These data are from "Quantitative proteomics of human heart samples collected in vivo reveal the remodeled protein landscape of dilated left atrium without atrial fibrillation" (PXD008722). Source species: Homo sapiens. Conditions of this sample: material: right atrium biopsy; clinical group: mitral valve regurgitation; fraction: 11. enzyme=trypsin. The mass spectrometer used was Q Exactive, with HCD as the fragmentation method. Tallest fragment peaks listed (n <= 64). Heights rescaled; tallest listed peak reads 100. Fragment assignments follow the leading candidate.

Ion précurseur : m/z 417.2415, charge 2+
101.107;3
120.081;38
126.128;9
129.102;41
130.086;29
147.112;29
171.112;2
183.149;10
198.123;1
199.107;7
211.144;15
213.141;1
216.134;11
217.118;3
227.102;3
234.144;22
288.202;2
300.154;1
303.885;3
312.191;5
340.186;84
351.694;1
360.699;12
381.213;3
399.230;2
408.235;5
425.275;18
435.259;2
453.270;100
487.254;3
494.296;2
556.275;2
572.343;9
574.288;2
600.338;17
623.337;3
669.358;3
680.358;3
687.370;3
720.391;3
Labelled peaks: 453.27 (b4), 340.19 (b3), 129.10 (y1-H2O), 120.08 (Imm-F), 147.11 (y1), 130.09 (y1-NH3), 234.14 (y2), 425.28 (a4), 600.34 (b5), 211.14 (internal PI), 216.13 (y2-H2O), 183.15 (internal PI-CO), 572.34 (a5), 199.11 (a2), 312.19 (a3), 408.24 (prec-H2O^2+), 687.37 (b6), 217.12 (y2-NH3), 381.21 (y3), 227.10 (b2), 101.11 (Imm-K), 669.36 (b6-H2O), 435.26 (b4-H2O), 494.30 (y4)
Candidate: EPIIFSK [80%]